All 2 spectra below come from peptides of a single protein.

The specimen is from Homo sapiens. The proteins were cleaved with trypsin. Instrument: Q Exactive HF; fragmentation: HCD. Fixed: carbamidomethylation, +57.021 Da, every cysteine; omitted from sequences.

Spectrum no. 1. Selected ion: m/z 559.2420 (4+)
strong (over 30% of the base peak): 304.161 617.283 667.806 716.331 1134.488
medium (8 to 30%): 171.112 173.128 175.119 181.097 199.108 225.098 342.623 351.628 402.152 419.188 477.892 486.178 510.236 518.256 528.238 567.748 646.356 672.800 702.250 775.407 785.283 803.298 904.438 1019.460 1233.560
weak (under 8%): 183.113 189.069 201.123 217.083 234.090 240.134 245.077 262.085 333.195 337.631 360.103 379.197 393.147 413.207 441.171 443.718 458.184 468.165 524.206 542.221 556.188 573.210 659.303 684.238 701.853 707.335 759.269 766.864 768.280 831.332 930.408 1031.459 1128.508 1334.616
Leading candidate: CTSHSETPTVDDEEKVDER
Certainty: 99%
Other candidates: n/a
Peak labels: 304.161 y2, 667.806 y11(2+), 617.283 y10(2+), 716.331 y12(2+), 1134.488 y9, 567.748 y9(2+), 518.256 y4, 803.298 b7, 175.119 y1, 173.128 internal TV-CO, 702.250 b6, 477.892 y12(3+), 419.188 y3, 646.356 y5, 171.112 internal TP-CO, 510.236 y8(2+), 1019.460 y8, 785.283 b7-H2O, 199.108 internal TP, 225.098 internal SH, 351.628 b6(2+), 181.097 internal TP-H2O, 904.438 y7, 1233.560 y10, 402.152 b7(2+), 486.178 b4, 342.623 b6-H2O(2+), 573.210 b5, 684.238 b6-H2O, 234.090 a2, 217.083 internal SE, 441.171 internal SHSE, 379.197 y6-H2O(2+), 1334.616 y11, 443.718 y7-H2O(2+), 201.123 internal TV, 262.085 b2, 458.184 a4, 183.113 internal TV-H2O, 766.864 y13(2+), 393.147 b7-H2O(2+), 245.077 internal DE, 360.103 internal DDE, 468.165 b4-H2O

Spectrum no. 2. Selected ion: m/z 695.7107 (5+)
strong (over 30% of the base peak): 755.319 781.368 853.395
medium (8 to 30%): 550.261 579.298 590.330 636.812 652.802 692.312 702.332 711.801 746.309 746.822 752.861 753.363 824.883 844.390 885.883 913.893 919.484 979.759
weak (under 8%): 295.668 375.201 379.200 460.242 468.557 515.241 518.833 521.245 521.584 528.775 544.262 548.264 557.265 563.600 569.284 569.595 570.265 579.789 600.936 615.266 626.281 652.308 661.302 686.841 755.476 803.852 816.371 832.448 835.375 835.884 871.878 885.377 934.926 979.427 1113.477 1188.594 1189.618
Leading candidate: SKYCTETSGVHGDSPYGSGTMDTHSLESKAER
Certainty: 99%
Other candidates: n/a
Peak labels: 755.319 b14(2+), 853.395 y16(2+), 781.368 y14(2+), 746.309 b14-H2O(2+), 702.332 y12(2+), 844.390 y16-H2O(2+), 636.812 y11(2+), 579.298 y10(2+), 919.484 y8, 824.883 y15(2+), 711.801 b13(2+), 753.363 y13(2+) isotope, 752.861 y13(2+), 913.893 b17(2+), 692.312 precursor-NH3(5+), 885.883 b16(2+) isotope, 550.261 y15(3+), 590.330 y5, 979.759 y28(3+) isotope, 934.926 y17(2+), 885.377 b16(2+), 521.584 y14(3+) isotope, 375.201 y3, 832.448 y7, 295.668 y5(2+), 521.245 y14(3+), 1113.477 b10, 816.371 y15-NH3(2+), 803.852 b15(2+), 979.427 y28(3+), 528.775 y9(2+), 468.557 y12(3+), 460.242 y8(2+), 379.200 b3

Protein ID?
Supervillin (SVIL, O95425).